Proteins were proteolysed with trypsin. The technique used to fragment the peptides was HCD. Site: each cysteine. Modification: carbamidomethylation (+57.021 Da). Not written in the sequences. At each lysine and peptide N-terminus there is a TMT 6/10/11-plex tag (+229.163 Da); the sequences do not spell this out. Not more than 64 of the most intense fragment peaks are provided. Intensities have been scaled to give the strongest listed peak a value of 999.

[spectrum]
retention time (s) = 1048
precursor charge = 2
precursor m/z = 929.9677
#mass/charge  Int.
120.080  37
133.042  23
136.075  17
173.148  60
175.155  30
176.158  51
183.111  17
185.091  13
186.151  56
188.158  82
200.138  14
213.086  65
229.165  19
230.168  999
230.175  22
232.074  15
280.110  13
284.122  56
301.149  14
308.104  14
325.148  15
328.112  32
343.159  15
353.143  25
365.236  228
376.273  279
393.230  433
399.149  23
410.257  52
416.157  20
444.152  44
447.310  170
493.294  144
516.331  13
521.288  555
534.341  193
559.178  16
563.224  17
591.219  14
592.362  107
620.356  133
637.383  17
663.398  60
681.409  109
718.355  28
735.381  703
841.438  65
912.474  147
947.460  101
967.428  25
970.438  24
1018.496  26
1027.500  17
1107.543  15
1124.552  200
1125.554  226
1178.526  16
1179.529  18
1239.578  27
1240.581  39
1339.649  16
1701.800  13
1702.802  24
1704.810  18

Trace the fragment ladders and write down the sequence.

The precursor's neutral mass is 1857.921 Da, given m/z 929.9677 and charge 2+.

The y ladder begins at 19.018 (water plus a proton) and is read from the C-terminus:
y1 376.273: +357.255 = K(+229.16)
y2 447.310: +71.037 = A
y3 534.341: +87.031 = S
y4 681.409: +147.068 = F
y5 841.438: +160.029 = C(+57.02)
y6 912.474: +71.036 = A
y7 1027.500: +115.026 = D
y8 1124.552: +97.052 = P
y9 1239.578: +115.026 = D
Delta mass, final y ion to intact peptide (MH+): 619.35 = unidentified residues

b ions, from the N-terminus, starting at a proton (1.007):
b1 393.230: +392.223 = Y with the terminal +229.16
b2 521.288: +128.058 = Q
b3 620.356: +99.068 = V
b4 735.381: +115.025 = D
b6 947.460: +212.079 = a gap that could be D + P
b7 1018.496: +71.036 = A
b8 1178.526: +160.030 = C(+57.02)

Spectrum assigned to YQVDPDACFSAK (calc. 1857.934 Da).

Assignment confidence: firm, 99%
Labelled peaks:
ion	m/z
tag ion	230.168
b4	735.381
b2	521.288
b1	393.230
y1	376.273
a1	365.236
y8 iso1	1125.554
y8	1124.552
y3	534.341
y2	447.310
y6	912.474
a2	493.294
b3	620.356
y4	681.409
a3	592.362
b6	947.460
internal DP	213.086
y5	841.438
y4-H2O	663.398
internal PDA	284.122
internal PDAC	444.152
y9 iso1	1240.581
imm. F	120.080
internal DPD	328.112
b4-NH3	718.355
y9	1239.578
b7	1018.496
internal DPDA	399.149
imm. C(cam)	133.042
b8 iso1	1179.529
imm. Y	136.075
y7	1027.500
b8	1178.526
internal AC	232.074
internal QVD	343.159
internal PDACF	591.219
internal CF	308.104
y3-H2O	516.331
internal DP-CO	185.091
internal CF-CO	280.110